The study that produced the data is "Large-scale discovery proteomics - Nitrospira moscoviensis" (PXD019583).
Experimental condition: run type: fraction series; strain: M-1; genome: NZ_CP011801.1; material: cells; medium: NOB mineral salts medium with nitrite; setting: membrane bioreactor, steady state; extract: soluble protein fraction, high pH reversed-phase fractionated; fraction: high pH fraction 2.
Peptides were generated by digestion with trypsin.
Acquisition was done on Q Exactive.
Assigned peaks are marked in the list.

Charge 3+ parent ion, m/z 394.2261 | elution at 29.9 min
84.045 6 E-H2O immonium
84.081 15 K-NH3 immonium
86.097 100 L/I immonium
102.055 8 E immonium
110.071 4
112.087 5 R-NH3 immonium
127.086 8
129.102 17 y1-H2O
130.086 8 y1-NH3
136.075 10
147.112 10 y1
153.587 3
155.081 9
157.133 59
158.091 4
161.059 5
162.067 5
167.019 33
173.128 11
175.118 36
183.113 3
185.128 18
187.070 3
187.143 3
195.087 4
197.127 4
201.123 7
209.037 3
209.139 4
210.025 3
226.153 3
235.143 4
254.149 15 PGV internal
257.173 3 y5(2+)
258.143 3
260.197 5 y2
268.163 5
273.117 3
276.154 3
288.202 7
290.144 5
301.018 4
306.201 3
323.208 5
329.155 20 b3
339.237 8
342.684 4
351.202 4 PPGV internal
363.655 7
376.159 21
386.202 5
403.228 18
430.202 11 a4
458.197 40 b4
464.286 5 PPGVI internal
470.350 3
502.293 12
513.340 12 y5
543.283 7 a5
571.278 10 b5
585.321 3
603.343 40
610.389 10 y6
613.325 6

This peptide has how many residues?
11 amino acid residues.

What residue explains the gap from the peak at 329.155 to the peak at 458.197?
For a gap of 129.042, the match is glutamate (E), with residue mass 129.043.

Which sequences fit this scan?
{"RGDELPPGVIK": 0.99}